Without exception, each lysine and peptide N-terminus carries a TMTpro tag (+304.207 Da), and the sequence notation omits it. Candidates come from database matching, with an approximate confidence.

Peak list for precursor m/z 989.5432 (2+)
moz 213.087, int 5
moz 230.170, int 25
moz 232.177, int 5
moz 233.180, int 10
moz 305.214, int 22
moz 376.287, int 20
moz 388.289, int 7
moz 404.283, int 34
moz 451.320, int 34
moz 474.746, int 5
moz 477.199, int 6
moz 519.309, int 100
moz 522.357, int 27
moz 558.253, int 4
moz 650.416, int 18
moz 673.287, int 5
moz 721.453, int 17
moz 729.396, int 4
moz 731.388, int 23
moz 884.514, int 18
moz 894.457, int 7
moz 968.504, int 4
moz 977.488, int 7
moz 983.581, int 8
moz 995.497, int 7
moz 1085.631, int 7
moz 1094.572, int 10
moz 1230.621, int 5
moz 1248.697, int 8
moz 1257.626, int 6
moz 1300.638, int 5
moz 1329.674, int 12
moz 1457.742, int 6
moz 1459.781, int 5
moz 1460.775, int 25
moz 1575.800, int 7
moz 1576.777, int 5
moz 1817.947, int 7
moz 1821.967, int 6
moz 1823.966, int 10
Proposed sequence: VDPDYTVYAQAK
Certainty: near certain
Also possible: none
Modified residues: only the fixed ones | Formula: C78[13C]14H142N16[15N]4O27 | Precursor error: +0.7 ppm | Share of listed intensity explained: 69% | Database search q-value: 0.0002 | From protein: Neutral alpha-glucosidase C (Ganc, Q8BVW0) | Protein positions: 426-437 | Species: Mus musculus | Residues the ladder does not order: P3-D4
Annotation: 213.087: internal-DP | 305.214: intact tag | 376.287: a1+ | 404.283: b1+ | 451.320: y1+ | 477.199: internal-PDYT | 519.309: b2+ | 522.357: y2+ | 650.416: y3+ | 721.453: y4+ | 731.388: b4+ | 884.514: y5+ | 894.457: b5+ | 977.488: b6-H2O+ | 983.581: y6+ | 995.497: b6+ | 1094.572: b7+ | 1257.626: b8+ | 1459.781: y10+

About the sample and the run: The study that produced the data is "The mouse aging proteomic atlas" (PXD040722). The sample was sourced from Mus musculus. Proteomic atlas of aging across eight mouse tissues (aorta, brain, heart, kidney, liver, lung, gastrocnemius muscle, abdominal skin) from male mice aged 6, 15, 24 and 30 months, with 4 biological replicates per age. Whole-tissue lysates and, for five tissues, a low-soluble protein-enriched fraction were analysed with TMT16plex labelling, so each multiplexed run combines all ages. Sample conditions: strain: C57BL/6J; genotype: wild type; mixed in run: ages 6, 15, 24 and 30 months. Proteolysis: trypsin. Mass spectrometer used: Orbitrap Fusion Lumos.